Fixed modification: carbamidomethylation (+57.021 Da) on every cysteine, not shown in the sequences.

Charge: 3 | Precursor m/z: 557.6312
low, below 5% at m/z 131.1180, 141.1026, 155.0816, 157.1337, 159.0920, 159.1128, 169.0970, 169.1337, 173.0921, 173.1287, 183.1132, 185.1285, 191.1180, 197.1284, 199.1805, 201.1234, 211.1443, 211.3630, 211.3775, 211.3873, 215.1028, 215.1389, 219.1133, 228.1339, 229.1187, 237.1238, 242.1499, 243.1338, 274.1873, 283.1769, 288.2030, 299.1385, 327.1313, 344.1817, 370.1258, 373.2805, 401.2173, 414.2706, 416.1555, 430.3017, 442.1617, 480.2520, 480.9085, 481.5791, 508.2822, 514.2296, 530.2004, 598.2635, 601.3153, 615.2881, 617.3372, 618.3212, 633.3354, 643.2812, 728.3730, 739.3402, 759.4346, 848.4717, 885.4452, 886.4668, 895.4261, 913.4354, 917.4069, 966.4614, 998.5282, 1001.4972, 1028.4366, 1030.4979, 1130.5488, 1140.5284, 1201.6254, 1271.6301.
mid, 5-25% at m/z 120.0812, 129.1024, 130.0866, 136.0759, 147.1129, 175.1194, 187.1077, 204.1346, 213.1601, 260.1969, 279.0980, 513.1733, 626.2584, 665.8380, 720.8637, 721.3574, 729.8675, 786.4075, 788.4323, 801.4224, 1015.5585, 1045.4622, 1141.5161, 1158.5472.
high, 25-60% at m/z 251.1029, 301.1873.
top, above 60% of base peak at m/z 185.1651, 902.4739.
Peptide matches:
  VLQEELERMEIPGK [0.99]
Mods: none
Chemical formula: C72H123N19O24S
Monoisotopic mass: 1669.8709 Da
Error: +0.5 ppm
Backbone bonds with an ion: 9 of 13
Organism: Synechocystis sp.
Fragment annotation: 185.1651 a2, 301.1873 y3, 213.1601 b2, 729.8675 y12^2, 721.3574 y12-NH3^2, 147.1129 y1, 665.8380 y11^2, 129.1024 y1-H2O, 786.4075 y13^2, 204.1346 y2, 720.8637 y12-H2O^2, 187.1077 y2-NH3, 130.0866 y1-NH3, 414.2706 y4, 283.1769 y3-H2O, 480.2520 y8^2, 601.3153 y10^2, 1201.6254 y10

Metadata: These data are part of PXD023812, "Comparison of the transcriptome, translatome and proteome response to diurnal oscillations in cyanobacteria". Source organism: Synechocystis sp. PCC 6803 substr. GT-I. The sample: strain: PCC 6803 substrain GT-I; material: cells; medium: BG-11; setting: turbidostat photobioreactor, artificial day-night light regime, 7% CO2. The peptides come from proteins digested with trypsin. Note that the data were acquired on Q Exactive HF with HCD fragmentation.